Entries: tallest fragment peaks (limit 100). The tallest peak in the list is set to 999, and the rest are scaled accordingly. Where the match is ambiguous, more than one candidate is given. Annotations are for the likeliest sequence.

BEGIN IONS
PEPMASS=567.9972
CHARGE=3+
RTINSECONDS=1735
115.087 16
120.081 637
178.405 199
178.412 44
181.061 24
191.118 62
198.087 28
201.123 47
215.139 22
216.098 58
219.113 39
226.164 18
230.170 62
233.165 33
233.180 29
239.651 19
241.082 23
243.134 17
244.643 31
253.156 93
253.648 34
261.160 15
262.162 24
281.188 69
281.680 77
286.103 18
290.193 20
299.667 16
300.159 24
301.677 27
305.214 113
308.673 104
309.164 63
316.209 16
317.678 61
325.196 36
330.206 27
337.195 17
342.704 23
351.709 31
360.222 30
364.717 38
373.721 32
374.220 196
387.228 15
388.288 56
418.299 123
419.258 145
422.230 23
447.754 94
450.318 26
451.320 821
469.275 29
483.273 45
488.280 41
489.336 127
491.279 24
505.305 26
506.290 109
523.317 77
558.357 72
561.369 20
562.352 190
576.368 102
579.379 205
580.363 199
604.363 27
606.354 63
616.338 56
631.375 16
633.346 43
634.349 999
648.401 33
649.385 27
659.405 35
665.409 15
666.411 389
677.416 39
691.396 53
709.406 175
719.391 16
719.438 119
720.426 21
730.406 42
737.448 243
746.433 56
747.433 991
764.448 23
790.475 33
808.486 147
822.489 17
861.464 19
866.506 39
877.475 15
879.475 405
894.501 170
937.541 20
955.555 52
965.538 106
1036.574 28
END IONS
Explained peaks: 120.08: imm(F), 191.12: int FA-CO, 198.09: int SQ-H2O, 216.10: int SQ, 219.11: int FA, 226.16: y1²⁺, 233.17: int LF-CO, 261.16: int LF, 281.68: y2-NH3²⁺, 290.19: y2²⁺, 305.21: tag ion, 325.20: y3-NH3²⁺, 360.22: y4-H2O²⁺, 419.26: b1, 451.32: y1, 469.28: y6-H2O²⁺, 488.28: b2-H2O, 506.29: b2, 561.37: y2-H2O, 562.35: y2-NH3, 579.38: y2, 606.35: a3, 616.34: b3-H2O, 634.35: b3, 648.40: y3-H2O, 649.39: y3-NH3, 666.41: y3, 719.44: y4-H2O, 720.43: y4-NH3, 730.41: b4-NH3, 737.45: y4, 747.43: b4, 790.48: y5-H2O, 808.49: y5, 866.51: a5, 877.48: b5-NH3, 894.50: b5, 937.54: y6-H2O, 955.56: y6, 965.54: b6, 1036.57: b7
Peptide: [+304.2071]-NSQLFAASQK[+304.2071]
Estimated confidence: 99%
Modified residues: a TMTpro tag on the N-terminus and a TMTpro tag on K10 | Molecular formula: C63[13C]14H126N16[15N]4O22 | Theoretical neutral mass: 1700.9707 Da | Bond coverage: 9 of 9 | Protein: Chromodomain Y-like protein (CDYL, Q9Y232) | Location: 163-172 | Neutral mass: 1700.970 Da | Residues the ladder does not order: none

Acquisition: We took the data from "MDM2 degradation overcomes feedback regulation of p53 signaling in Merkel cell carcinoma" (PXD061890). The analysed material came from Homo sapiens. Digestion protease: trypsin. Peptides were fragmented with HCD and the spectra were recorded on Orbitrap Fusion Lumos.